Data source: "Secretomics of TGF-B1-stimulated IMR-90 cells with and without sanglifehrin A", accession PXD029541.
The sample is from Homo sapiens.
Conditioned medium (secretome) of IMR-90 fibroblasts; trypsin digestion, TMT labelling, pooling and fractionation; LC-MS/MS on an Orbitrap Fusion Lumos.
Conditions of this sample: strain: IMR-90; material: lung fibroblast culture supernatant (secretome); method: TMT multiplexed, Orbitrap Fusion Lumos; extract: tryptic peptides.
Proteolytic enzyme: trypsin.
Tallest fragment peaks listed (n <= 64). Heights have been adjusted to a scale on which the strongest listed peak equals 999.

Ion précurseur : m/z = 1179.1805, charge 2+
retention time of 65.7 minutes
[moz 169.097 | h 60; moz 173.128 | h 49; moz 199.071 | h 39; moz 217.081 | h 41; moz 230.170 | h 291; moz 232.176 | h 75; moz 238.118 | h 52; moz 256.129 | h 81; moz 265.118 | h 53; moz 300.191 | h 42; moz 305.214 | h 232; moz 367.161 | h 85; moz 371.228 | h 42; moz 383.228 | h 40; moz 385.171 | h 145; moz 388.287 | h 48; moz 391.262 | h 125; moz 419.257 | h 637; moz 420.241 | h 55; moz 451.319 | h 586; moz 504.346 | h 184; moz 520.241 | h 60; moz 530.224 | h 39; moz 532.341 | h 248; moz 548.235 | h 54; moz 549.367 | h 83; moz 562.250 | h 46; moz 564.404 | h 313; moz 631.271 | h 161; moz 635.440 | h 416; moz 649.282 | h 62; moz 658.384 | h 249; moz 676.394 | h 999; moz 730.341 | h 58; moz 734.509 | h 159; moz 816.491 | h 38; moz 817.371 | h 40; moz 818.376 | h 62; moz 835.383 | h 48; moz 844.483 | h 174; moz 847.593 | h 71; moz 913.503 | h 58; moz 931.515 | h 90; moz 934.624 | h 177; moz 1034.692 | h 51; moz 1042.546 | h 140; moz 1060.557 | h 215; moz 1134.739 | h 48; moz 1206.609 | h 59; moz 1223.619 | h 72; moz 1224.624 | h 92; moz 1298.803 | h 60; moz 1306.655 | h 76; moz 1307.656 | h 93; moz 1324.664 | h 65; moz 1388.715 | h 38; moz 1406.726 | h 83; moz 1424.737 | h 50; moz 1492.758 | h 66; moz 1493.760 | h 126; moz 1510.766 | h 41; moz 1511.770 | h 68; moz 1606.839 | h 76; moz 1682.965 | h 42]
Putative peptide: no confident match